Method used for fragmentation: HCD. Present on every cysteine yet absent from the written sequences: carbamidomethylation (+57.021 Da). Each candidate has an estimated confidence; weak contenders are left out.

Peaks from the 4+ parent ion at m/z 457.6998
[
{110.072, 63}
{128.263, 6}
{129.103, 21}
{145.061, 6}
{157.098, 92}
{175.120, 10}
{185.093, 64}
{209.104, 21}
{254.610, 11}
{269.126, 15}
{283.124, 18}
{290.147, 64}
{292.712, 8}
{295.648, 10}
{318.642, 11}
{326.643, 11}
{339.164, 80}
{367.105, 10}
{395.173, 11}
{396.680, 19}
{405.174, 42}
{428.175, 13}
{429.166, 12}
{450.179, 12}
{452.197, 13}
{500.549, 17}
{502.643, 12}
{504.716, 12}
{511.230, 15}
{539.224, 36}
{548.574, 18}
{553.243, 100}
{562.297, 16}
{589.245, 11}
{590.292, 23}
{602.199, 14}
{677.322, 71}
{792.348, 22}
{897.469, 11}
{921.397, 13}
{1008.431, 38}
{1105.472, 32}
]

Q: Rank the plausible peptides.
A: SPSGGEHAPSEDSGKDRD (confidence 99%)

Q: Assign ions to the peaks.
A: 110.072 imm(H), 145.061 internal-SG, 157.098 a_2, 185.093 b_2, 209.104 internal-HA, 290.147 y_2, 295.648 y_5²⁺, 326.643 b_7²⁺, 339.164 y_6²⁺, 396.680 y_7²⁺, 405.174 y_3, 429.166 internal-PSED, 452.197 y_8-H2O²⁺, 500.549 y_14³⁺, 504.716 y_9²⁺, 548.574 y_16³⁺, 553.243 y_10²⁺, 590.292 y_5, 677.322 y_6, 792.348 y_7, 921.397 y_8, 1008.431 y_9, 1105.472 y_10

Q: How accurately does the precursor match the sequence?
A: m/z (calc) = 457.6990; error = +1.8 ppm.

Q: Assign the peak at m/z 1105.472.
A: m/z 1105.472, ion y_10, the last 10 residues (PSEDSGKDRD), charge 1+.

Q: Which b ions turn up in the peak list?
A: b2 and b7.